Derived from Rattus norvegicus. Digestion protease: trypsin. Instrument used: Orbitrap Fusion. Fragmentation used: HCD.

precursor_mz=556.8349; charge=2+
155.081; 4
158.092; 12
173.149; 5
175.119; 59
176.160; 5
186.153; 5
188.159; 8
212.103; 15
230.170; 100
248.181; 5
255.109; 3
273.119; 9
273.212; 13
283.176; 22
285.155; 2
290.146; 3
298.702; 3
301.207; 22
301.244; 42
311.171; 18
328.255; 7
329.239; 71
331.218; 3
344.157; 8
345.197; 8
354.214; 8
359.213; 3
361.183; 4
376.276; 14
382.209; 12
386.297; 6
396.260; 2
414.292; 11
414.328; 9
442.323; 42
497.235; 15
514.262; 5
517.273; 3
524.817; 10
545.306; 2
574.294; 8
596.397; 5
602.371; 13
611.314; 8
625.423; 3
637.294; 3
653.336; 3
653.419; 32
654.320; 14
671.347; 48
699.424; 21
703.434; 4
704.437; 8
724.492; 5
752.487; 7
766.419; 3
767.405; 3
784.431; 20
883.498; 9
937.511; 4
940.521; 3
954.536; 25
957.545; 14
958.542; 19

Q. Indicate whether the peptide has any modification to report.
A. Modified: yes (a TMT 6/10/11-plex tag on the N-terminus).

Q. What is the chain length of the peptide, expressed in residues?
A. 9 residues long.

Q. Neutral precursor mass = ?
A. Evaluating 2 × (m/z − 1.00728) gives 1111.655 Da.

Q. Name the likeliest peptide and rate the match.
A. [TMT6plex]-VIPGGVADR, probability 0.99

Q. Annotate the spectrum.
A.
m/z 155.081: internal PG
m/z 158.092: y1-17
m/z 175.119: y1
m/z 212.103: internal PGG
m/z 230.170: whole tag
m/z 273.119: y2-17
m/z 285.155: internal GGVA
m/z 290.146: y2
m/z 301.244: a1
m/z 311.171: internal PGGV
m/z 329.239: b1
m/z 344.157: y3-17
m/z 361.183: y3
m/z 382.209: internal PGGVA
m/z 414.328: a2
m/z 442.323: b2
m/z 497.235: internal PGGVAD
m/z 517.273: y5
m/z 574.294: y6
m/z 596.397: b4
m/z 625.423: a5
m/z 653.336: y7-18
m/z 653.419: b5
m/z 654.320: y7-17
m/z 671.347: y7
m/z 724.492: a6
m/z 752.487: b6
m/z 766.419: y8-18
m/z 767.405: y8-17
m/z 784.431: y8